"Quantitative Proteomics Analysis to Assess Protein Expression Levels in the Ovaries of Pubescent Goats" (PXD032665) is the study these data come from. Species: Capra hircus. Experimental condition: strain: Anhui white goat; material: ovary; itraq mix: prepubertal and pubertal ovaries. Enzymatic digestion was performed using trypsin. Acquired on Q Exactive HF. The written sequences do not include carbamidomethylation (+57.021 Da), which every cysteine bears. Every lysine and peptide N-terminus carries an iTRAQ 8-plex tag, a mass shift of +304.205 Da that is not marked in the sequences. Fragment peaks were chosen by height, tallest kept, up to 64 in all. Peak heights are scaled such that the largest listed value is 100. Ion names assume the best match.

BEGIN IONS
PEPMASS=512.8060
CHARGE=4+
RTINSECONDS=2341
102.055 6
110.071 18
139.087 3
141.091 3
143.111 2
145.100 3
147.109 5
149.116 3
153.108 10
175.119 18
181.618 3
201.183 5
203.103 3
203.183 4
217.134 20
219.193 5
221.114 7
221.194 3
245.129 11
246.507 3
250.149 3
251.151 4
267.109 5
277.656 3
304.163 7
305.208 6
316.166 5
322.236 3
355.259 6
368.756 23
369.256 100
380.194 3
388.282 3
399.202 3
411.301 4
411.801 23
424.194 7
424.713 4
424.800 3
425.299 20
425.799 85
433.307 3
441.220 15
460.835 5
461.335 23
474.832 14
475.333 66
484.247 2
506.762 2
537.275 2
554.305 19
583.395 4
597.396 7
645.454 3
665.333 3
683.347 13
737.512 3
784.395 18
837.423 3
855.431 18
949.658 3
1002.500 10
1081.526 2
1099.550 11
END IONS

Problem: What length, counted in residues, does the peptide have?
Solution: Its length is 12 residues.

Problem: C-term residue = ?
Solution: R (arginine).

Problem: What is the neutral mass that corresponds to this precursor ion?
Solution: Computed: 2047.195 Da. Method: (m/z − 1.00728) × 4.

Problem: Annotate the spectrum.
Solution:
| m/z | ion |
|---|---|
| 175.119 | y(1) |
| 304.163 | y(2) |
| 441.220 | y(3) |
| 221.114 | y(3)^2 |
| 554.305 | y(4) |
| 277.656 | y(4)^2 |
| 683.347 | y(5) |
| 784.395 | y(6) |
| 855.431 | y(7) |
| 1002.500 | y(8) |
| 1099.550 | y(9) |
| 737.512 | b(1) |
| 369.256 | b(1)^2 |
| 425.799 | b(2)^2 |
| 949.658 | b(3) |
| 475.333 | b(3)^2 |
| 597.396 | b(5)^2 |
| 424.194 | y(3)-17 |
| 537.275 | y(4)-17 |
| 665.333 | y(5)-18 |
| 837.423 | y(7)-18 |
| 217.134 | int. PF-28 |
| 245.129 | int. PF |
| 251.151 | int. LH |
| 267.109 | int. HE |
| 316.166 | int. PFA |
| 380.194 | int. ELH |
| 102.055 | Imm-E |
| 110.071 | Imm-H |

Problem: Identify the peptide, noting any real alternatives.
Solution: KLVPFATELHER
Certainty: confident

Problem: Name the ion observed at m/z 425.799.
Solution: The peak at m/z 425.799 belongs to b(2)^2, i.e. the first 2 residues (KL), charge 2+.

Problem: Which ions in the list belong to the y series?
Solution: y1, y2, y3, y4, y5, y6, y7, y8 and y9.

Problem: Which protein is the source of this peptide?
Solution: Apolipoprotein A-IV (A0A8C2NWY7), residues 208 to 219 (other genes whose proteins hold it: 1).

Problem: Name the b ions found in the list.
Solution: b1, b2, b3 and b5.